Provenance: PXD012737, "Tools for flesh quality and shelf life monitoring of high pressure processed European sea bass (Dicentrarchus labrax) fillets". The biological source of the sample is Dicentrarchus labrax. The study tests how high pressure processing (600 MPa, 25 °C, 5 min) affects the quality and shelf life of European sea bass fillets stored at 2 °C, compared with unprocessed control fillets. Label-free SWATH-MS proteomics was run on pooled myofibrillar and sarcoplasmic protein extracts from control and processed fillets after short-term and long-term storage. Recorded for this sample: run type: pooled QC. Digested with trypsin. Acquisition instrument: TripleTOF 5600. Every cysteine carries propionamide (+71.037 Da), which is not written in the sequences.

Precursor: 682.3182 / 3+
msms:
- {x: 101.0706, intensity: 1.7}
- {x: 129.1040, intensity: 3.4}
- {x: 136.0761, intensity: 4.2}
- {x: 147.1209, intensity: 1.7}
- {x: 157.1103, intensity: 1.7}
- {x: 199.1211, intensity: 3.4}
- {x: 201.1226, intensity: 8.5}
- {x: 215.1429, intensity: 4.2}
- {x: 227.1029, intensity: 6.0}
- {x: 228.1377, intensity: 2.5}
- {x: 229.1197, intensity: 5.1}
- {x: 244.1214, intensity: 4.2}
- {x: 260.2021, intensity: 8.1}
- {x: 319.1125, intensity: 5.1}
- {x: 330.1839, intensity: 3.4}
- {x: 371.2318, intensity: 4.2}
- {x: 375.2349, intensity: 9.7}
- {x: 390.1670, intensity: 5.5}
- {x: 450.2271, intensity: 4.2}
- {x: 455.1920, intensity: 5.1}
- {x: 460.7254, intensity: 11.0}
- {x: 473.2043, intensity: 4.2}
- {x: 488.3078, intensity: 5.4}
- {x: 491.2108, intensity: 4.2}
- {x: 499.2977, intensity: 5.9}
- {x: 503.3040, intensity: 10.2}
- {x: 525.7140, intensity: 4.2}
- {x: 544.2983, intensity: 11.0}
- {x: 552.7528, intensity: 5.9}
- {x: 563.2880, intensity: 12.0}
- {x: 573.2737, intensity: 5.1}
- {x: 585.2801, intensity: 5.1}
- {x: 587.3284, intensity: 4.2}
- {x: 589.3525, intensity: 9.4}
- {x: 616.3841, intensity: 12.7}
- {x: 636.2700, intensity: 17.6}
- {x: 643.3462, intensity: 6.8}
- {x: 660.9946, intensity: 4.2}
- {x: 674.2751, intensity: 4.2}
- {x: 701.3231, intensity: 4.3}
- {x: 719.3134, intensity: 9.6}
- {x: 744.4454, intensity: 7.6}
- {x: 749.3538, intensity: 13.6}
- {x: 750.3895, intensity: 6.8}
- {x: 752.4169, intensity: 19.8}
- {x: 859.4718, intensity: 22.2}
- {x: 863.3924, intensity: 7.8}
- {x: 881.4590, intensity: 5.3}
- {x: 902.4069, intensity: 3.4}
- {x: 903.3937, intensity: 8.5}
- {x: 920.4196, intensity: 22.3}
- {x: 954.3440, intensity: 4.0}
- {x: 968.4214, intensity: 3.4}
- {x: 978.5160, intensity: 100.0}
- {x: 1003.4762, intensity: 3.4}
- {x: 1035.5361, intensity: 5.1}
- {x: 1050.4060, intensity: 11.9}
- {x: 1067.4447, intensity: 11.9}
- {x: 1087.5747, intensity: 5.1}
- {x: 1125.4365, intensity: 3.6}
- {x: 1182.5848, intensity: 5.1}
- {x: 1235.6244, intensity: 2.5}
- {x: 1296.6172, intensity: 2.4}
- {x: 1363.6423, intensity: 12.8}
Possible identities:
#1 KDDNYINGM[+15.9949]PEYTVEIK	probable
Modified residues: oxidation on M9 | Elemental formula: C89H137N21O32S | Mass error: -6.4 ppm | Share of listed intensity explained: 58% | Bonds covered: 10 of 16 | Protein: Glycogen debranching enzyme (agla, A0A8C4DB78) | Location: 799-815 | Species: Dicentrarchus labrax | Stretches of unproven order: K1-N4, V14-K17
Fragment matches: y1-H2O 129.1040; imm(Y) 136.0761; int(TV) 201.1226; b2-NH3 227.1029; int(VE) 229.1197; y3-H2O 371.2318; int(PEY) 390.1670; b4-H2O 455.1920; b4 473.2043; y4 488.3078; b9-NH3++ 525.7140; y9++ 563.2880; y5 589.3525; b5 636.2700; parent-CH4SO+++ 660.9946; b6 749.3538; y6 752.4169; b7 863.3924; y7 881.4590; b8-H2O 902.4069; b8-NH3 903.3937; b8 920.4196; y8 978.5160; b9-NH3 1050.4060; b9 1067.4447; y10 1182.5848; y11 1296.6172